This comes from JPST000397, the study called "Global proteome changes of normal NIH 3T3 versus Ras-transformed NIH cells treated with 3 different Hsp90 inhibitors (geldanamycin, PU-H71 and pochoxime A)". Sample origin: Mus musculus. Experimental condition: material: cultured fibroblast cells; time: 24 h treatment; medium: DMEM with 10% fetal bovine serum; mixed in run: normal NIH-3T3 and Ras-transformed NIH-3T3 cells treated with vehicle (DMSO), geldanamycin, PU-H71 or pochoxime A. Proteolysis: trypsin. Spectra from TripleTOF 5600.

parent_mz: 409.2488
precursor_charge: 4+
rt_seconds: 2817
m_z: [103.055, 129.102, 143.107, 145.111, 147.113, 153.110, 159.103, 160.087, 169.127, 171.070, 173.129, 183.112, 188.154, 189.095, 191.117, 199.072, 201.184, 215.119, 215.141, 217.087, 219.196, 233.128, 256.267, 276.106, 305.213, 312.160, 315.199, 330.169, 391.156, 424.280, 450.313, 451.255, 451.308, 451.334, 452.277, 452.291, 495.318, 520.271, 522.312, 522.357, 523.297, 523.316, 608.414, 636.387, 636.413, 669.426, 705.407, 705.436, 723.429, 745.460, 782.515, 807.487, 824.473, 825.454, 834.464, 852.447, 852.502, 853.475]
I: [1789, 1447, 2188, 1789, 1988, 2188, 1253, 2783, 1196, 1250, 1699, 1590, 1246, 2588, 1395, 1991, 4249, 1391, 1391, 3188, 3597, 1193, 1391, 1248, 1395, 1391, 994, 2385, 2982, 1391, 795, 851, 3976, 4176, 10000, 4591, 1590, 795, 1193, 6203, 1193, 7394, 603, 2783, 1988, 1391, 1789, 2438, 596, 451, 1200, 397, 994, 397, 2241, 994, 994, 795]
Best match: (itraq8)-FAISELFAK(itraq8)
Match confidence: 99%
Mods: an iTRAQ 8-plex tag on the N-terminus and an iTRAQ 8-plex tag on K9; Molecular formula: C64[13C]14H124N16[15N]2O19; Calculated mass: 1632.9701 Da; Error: -2.4 ppm; Intensity explained: 34%; Bond coverage: 7 of 8; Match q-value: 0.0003; Protein match: Nucleolin (Ncl, P09405); Species: Mus musculus
Fragment annotation:
y2 522.357
y3 669.426
y4 782.515
b1 452.277
b2 523.316
b3 636.413
b4 723.429
b4-H2O 705.436
b5-H2O 834.464
a1 424.280
a2 495.318
a3 608.414
internal ISE 330.169
intact tag 305.213